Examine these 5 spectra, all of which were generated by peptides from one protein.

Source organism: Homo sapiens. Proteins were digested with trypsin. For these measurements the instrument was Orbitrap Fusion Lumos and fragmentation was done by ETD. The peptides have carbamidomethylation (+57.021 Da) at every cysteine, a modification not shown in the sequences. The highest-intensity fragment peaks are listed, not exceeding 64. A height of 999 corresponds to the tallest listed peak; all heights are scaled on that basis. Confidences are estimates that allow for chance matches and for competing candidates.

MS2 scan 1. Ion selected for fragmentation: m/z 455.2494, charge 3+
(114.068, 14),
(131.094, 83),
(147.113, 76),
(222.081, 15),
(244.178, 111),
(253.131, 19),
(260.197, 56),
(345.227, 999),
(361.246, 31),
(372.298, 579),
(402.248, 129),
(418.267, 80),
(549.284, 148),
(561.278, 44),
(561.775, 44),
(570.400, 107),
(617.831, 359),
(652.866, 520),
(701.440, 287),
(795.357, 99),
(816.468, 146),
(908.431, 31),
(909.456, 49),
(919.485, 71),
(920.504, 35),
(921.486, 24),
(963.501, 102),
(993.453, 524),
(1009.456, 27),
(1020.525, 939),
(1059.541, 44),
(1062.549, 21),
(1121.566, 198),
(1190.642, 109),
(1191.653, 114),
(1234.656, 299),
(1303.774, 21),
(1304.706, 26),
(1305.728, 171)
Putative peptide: IIKTPMDM[+15.9949]GTIK (secure, 99%)
Annotated peaks: y1 at 147.113, y2 at 260.197, y3 at 361.246, y4 at 418.267, z1 at 131.094, z2 at 244.178, z3 at 345.227, z4 at 402.248, z5 at 549.284, z7 at 795.357, z9 at 993.453, c3 at 372.298, c5 at 570.400, c6 at 701.440, c7 at 816.468, c8 at 963.501, c9 at 1020.525, c10 at 1121.566, c11 at 1234.656, c11 2+ at 617.831

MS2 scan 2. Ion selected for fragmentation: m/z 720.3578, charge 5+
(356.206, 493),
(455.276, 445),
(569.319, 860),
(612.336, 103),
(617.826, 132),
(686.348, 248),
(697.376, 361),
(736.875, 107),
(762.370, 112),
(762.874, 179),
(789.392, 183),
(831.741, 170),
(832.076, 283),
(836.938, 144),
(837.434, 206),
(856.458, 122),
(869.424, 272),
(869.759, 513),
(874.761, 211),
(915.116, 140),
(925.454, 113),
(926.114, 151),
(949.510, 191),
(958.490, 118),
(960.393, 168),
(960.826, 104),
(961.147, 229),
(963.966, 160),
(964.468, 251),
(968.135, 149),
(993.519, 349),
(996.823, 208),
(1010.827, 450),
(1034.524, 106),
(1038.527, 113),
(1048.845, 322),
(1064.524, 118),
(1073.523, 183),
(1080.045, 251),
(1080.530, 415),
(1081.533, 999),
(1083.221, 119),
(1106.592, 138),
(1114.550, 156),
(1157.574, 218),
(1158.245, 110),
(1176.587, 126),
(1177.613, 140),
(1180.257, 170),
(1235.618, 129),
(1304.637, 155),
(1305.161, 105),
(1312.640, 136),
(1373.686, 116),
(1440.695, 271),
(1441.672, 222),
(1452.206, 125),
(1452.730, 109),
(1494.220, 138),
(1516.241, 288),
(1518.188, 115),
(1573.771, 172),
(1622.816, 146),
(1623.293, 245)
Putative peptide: EAPSPLMIHSPQMSQFQSLTHQSPPQQNVQPK (secure, 99%)
Annotated peaks: z3 at 356.206, z4 at 455.276, z5 at 569.319, z6 at 697.376, z10 at 1106.592, z11 2+ at 617.826, z12 2+ at 686.348, z13 2+ at 736.875, z15 2+ at 836.938, z18 2+ at 1038.527, z23 3+ at 869.424, z24 3+ at 915.116, z26 2+ at 1494.220, c6 at 612.336, c8 at 856.458, c9 at 993.519, c11 at 1177.613, c14 2+ at 762.370, c17 2+ at 963.966, c20 2+ at 1114.550, c22 3+ at 831.741, c25 3+ at 925.454, c26 3+ at 968.135, c27 3+ at 1010.827, c28 3+ at 1048.845, c14 2+ M+1 at 762.874, c22 3+ M+1 at 832.076, z15 2+ M+1 at 837.434, z23 3+ M+1 at 869.759, c17 2+ M+1 at 964.468

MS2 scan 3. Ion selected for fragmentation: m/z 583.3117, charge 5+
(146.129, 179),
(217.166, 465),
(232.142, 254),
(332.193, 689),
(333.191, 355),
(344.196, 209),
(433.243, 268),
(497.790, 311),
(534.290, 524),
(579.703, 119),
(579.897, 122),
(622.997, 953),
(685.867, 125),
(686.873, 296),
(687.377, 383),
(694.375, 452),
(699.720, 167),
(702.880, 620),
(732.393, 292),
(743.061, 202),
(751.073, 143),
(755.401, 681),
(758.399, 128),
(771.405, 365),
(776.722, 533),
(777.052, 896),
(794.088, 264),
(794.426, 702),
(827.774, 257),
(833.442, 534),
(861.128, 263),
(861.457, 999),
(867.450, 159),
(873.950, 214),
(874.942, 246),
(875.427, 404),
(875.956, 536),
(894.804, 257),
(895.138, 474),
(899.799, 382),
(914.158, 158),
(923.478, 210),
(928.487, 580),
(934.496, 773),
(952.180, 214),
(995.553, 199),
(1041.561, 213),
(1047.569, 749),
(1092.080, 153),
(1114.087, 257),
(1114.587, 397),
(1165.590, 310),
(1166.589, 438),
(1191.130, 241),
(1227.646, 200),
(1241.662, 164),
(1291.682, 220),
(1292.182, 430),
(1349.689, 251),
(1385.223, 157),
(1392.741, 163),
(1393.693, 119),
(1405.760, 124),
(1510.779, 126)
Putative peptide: KADTTTPTTIDPIHEPPSLPPEPKTTK (secure, 99%)
Annotated peaks: z2 at 232.142, z3 at 333.191, z6 at 687.377, z6 2+ at 344.196, z9 2+ at 497.790, z13 2+ at 702.880, z14 2+ at 771.405, z17 3+ at 622.997, z19 3+ at 694.375, z22 3+ at 794.088, z23 3+ at 827.774, z24 2+ at 1291.682, z24 3+ at 861.457, z25 3+ at 899.799, z26 3+ at 923.478, c1 at 146.129, c2 at 217.166, c3 at 332.193, c4 at 433.243, c5 at 534.290, c7 at 732.393, c8 at 833.442, c9 at 934.496, c10 at 1047.569, c13 2+ at 686.873, c14 2+ at 755.401, c21 2+ at 1114.087, c21 3+ at 743.061, c24 3+ at 861.128, c25 3+ at 894.804, c26 3+ at 928.487, z13+H at 1405.760, z22 3+ M+1 at 794.426, c25 3+ M+1 at 895.138, c21 2+ M+1 at 1114.587, z24 2+ M+1 at 1292.182

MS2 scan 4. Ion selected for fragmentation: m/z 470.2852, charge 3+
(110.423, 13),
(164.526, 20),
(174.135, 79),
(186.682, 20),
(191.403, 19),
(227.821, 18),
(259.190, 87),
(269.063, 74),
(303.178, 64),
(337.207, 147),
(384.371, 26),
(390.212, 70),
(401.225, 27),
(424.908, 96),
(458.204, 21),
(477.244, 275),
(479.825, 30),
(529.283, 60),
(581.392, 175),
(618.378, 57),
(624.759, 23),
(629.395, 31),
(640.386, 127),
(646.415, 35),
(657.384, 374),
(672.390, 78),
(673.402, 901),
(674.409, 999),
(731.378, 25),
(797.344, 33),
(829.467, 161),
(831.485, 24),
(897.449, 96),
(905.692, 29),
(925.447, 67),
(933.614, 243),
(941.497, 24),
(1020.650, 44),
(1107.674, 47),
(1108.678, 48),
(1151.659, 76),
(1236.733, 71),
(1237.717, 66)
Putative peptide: RESSRPVKPPKK (secure, 99%)
Annotated peaks: z2 at 259.190, z5 at 581.392, z8 at 933.614, z9 at 1020.650, z10 at 1107.674, z11 at 1236.733, c1 at 174.135, c2 at 303.178, c3 at 390.212, c4 at 477.244, c7 at 829.467, c10 at 1151.659, c11 2+ at 640.386, z10 M+1 at 1108.678

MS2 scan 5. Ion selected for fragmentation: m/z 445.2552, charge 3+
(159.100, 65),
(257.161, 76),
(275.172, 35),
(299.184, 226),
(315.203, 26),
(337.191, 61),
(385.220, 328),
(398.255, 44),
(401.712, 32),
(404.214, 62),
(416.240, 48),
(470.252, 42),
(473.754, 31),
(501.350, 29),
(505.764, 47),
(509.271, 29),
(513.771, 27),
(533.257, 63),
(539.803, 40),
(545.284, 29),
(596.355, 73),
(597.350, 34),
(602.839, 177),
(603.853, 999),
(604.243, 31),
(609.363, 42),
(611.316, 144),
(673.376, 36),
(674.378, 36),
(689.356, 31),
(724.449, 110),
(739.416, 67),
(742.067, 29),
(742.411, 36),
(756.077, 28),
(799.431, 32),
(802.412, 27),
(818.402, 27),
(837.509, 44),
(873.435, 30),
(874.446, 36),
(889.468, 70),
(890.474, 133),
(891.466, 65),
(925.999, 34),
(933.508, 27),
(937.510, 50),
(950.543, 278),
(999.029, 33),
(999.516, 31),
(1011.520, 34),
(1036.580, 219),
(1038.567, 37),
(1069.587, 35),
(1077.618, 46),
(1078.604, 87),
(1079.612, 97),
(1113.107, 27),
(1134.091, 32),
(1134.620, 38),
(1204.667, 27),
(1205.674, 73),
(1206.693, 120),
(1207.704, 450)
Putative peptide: [-17.0265]-QKQEPKTPVAPK (secure, 99%)
Annotated peaks: y3 at 315.203, z3 at 299.184, z4 at 398.255, z6 at 596.355, z7 at 724.449, z9 at 950.543, z10 at 1078.604, z10 2+ at 539.803, z11 at 1206.693, z11 2+ at 603.853, c2 at 257.161, c3 at 385.220, c5 at 611.316, c6 at 739.416, c8 at 937.510, c9 at 1036.580, c11 at 1204.667, c11 2+ at 602.839, z10+H at 1079.612, z11+H at 1207.704

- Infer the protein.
  Bromodomain-containing protein 4 (BRD4, O60885).

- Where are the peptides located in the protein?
  IIKTPMDMGTIK (100-111), KADTTTPTTIDPIHEPPSLPPEPKTTK (291-317), RESSRPVKPPKK (322-333), EAPSPLMIHSPQMSQFQSLTHQSPPQQNVQPK (1061-1092), QKQEPKTPVAPK (1180-1191).

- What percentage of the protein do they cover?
  That is 95 of 1362 residues, so 7%.